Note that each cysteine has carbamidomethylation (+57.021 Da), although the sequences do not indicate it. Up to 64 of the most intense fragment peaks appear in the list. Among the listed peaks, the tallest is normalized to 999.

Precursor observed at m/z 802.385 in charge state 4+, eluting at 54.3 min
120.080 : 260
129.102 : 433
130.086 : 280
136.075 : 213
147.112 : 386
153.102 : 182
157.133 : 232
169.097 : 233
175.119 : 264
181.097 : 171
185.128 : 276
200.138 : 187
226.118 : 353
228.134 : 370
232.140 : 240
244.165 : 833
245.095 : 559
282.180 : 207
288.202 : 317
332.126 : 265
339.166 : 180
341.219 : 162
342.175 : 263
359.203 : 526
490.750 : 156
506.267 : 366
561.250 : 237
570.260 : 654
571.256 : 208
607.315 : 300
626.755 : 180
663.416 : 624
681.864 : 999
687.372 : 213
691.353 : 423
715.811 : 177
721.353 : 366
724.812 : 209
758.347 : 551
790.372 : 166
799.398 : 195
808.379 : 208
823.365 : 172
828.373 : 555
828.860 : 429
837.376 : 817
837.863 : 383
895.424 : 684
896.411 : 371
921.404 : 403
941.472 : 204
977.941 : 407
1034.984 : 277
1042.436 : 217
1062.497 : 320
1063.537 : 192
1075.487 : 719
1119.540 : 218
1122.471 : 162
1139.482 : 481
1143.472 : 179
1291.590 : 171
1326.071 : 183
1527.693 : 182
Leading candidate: ENDEDDVHQRPLPQPALLPM[Oxidation]SSNTFPSR
Certainty: 90%
Formula: C136H212N40O48S
Monoisotopic mass: 3205.5098 Da
Backbone bonds with an ion: 13 of 27
From protein: Lymphocyte cytosolic protein 2 (LCP2, Q13094)
Order not shown by the fragments: E1-L12, P13-Q14, P15-A16, P26-S27
Annotated peaks:
120.080 : 260 [immonium F]
129.102 : 433 [?]
130.086 : 280 [?]
136.075 : 213 [?]
147.112 : 386 [?]
153.102 : 182 [?]
157.133 : 232 [?]
169.097 : 233 [?]
175.119 : 264 [y1]
181.097 : 171 [?]
185.128 : 276 [?]
200.138 : 187 [?]
226.118 : 353 [?]
228.134 : 370 [?]
232.140 : 240 [?]
244.165 : 833 [?]
245.095 : 559 [?]
282.180 : 207 [PAL internal]
288.202 : 317 [?]
332.126 : 265 [PM[Oxidation]S internal]
339.166 : 180 [?]
341.219 : 162 [?]
342.175 : 263 [y3-NH3]
359.203 : 526 [y3]
490.750 : 156 [?]
506.267 : 366 [y4]
561.250 : 237 [y10-H2O^2+]
570.260 : 654 [y10^2+]
571.256 : 208 [?]
607.315 : 300 [y5]
626.755 : 180 [?]
663.416 : 624 [?]
681.864 : 999 [?]
687.372 : 213 [?]
691.353 : 423 [?]
715.811 : 177 [b12-H2O^2+]
721.353 : 366 [y6]
724.812 : 209 [b12^2+]
758.347 : 551 [?]
790.372 : 166 [y7-H2O]
799.398 : 195 [?]
808.379 : 208 [y7]
823.365 : 172 [?]
828.373 : 555 [b14-H2O^2+]
828.860 : 429 [b14-NH3^2+]
837.376 : 817 [b14^2+]
837.863 : 383 [?]
895.424 : 684 [y8]
896.411 : 371 [?]
921.404 : 403 [b16^2+]
941.472 : 204 [?]
977.941 : 407 [b17^2+]
1034.984 : 277 [?]
1042.436 : 217 [y9]
1062.497 : 320 [?]
1063.537 : 192 [?]
1075.487 : 719 [?]
1119.540 : 218 [?]
1122.471 : 162 [y10-NH3]
1139.482 : 481 [?]
1143.472 : 179 [?]
1291.590 : 171 [b23-H2O^2+]
1326.071 : 183 [?]
1527.693 : 182 [b13-H2O]

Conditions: Biological source: Homo sapiens. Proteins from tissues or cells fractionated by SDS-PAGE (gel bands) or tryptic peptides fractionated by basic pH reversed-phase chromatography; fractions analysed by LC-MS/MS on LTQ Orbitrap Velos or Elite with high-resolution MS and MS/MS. Sample details: clinical group: histologically normal; time: adult; material: CD8+ T cells; extract: basic reversed-phase peptide fractionation; method: basic reversed-phase fractionation, LTQ Orbitrap Elite; fraction: 18. Proteins were proteolysed with trypsin. Fragmentation was carried out by HCD.